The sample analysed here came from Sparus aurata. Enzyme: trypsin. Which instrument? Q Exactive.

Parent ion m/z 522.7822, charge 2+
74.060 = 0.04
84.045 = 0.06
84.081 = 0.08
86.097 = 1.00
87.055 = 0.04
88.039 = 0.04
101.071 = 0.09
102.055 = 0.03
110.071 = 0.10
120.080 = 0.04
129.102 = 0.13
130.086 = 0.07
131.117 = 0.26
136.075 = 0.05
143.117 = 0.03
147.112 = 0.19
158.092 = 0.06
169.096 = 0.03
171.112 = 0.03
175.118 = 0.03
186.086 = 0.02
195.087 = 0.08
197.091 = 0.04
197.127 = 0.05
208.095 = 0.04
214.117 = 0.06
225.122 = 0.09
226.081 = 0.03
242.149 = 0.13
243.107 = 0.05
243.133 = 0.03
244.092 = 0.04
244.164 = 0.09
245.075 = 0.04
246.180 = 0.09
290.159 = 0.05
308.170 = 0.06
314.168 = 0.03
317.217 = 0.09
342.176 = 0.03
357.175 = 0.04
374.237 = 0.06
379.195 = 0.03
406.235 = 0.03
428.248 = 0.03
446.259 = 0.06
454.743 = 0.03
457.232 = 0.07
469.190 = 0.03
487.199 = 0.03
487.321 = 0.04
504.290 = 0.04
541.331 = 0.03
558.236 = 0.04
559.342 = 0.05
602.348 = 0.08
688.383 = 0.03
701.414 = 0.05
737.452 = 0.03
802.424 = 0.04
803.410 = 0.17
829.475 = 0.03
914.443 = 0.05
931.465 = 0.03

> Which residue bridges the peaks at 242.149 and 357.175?
The spacing comes out at 115.026. That corresponds to aspartate (D), residue mass 115.027.

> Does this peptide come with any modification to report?
Negative.

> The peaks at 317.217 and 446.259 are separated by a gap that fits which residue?
The match is glutamate (E): gap 129.042, residue mass 129.043.

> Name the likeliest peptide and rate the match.
LQDELEGLK
P(correct): 99%
Other possibilities: none in contention

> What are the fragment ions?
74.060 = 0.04 n/a
84.045 = 0.06 imm. E-H2O
84.081 = 0.08 imm. K-NH3
86.097 = 1.00 imm. L/I
87.055 = 0.04 n/a
88.039 = 0.04 imm. D
101.071 = 0.09 imm. Q
102.055 = 0.03 imm. E
110.071 = 0.10 n/a
120.080 = 0.04 n/a
129.102 = 0.13 y1-H2O
130.086 = 0.07 y1-NH3
131.117 = 0.26 n/a
136.075 = 0.05 n/a
143.117 = 0.03 int. GL-CO
147.112 = 0.19 y1
158.092 = 0.06 n/a
169.096 = 0.03 n/a
171.112 = 0.03 int. GL
175.118 = 0.03 n/a
186.086 = 0.02 n/a
195.087 = 0.08 n/a
197.091 = 0.04 n/a
197.127 = 0.05 n/a
208.095 = 0.04 n/a
214.117 = 0.06 n/a
225.122 = 0.09 b2-NH3
226.081 = 0.03 n/a
242.149 = 0.13 b2
243.107 = 0.05 n/a
243.133 = 0.03 int. EL
244.092 = 0.04 int. QD
244.164 = 0.09 n/a
245.075 = 0.04 int. DE
246.180 = 0.09 n/a
290.159 = 0.05 n/a
308.170 = 0.06 n/a
314.168 = 0.03 n/a
317.217 = 0.09 y3
342.176 = 0.03 n/a
357.175 = 0.04 b3
374.237 = 0.06 n/a
379.195 = 0.03 n/a
406.235 = 0.03 n/a
428.248 = 0.03 y4-H2O
446.259 = 0.06 y4
454.743 = 0.03 n/a
457.232 = 0.07 y8-H2O²⁺
469.190 = 0.03 b4-NH3
487.199 = 0.03 int. DELE
487.321 = 0.04 n/a
504.290 = 0.04 n/a
541.331 = 0.03 y5-H2O
558.236 = 0.04 n/a
559.342 = 0.05 y5
602.348 = 0.08 n/a
688.383 = 0.03 y6
701.414 = 0.05 n/a
737.452 = 0.03 n/a
802.424 = 0.04 n/a
803.410 = 0.17 y7
829.475 = 0.03 n/a
914.443 = 0.05 y8-NH3
931.465 = 0.03 y8

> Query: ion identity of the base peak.
The annotation at m/z 86.097 is imm. L/I, which stands for the immonium ion of leucine or isoleucine.

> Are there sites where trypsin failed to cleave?
No missed cleavages.